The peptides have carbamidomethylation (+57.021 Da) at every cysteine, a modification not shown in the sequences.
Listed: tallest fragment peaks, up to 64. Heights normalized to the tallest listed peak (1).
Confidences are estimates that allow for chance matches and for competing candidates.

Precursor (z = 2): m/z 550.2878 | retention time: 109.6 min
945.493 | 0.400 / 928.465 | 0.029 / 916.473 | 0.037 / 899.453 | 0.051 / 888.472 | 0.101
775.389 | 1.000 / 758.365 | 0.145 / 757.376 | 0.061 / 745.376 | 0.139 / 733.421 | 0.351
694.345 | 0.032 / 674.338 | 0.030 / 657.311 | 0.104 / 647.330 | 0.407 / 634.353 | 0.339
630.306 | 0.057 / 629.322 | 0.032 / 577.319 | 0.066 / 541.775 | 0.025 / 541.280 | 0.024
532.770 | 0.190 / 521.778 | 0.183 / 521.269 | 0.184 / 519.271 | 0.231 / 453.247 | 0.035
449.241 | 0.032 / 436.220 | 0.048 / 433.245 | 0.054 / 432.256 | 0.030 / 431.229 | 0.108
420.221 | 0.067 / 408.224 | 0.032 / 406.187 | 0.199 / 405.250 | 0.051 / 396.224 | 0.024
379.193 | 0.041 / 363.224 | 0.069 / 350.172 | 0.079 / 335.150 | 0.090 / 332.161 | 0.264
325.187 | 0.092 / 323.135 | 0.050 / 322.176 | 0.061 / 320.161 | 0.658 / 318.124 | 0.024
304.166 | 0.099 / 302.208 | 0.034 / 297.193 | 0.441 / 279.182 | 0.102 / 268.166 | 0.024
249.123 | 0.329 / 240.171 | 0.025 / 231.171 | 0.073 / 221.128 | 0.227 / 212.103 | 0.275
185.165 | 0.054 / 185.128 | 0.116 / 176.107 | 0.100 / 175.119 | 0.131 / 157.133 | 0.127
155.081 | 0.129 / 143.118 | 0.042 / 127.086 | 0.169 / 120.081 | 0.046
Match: GPGIQQLACR 99%
Elemental formula: C45H78N16O14S
Monoisotopic mass: 1098.5604 Da
Mass error: +0.6 ppm
Intensity explained: 51%
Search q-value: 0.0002
From protein: Conserved protein (Rv1322A, L7N6B1)
Residues: 91-100
Measured neutral mass: 1098.561 Da
Order not fixed by the main ion series: none
Fragment matches: 127.086 a2; 155.081 b2; 157.133 LA-28 internal; 175.119 y1; 185.128 LA internal; 212.103 b3; 268.166 PGI internal; 297.193 a4; 318.124 y2-17; 325.187 b4; 335.150 y2; 396.224 PGIQ internal; 406.187 y3; 436.220 b5-17; 453.247 b5; 519.271 y4; 521.778 y9^2; 541.280 precursor-18^2; 541.775 precursor-17^2; 630.306 y5-17; 647.330 y5; 758.365 y6-17; 775.389 y6; 888.472 y7; 928.465 y8-17; 945.493 y8

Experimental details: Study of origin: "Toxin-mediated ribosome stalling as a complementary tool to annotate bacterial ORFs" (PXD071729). Derived from Mycobacterium tuberculosis H37Rv. Proteolysis was carried out with trypsin. Spectrometer: Orbitrap Eclipse.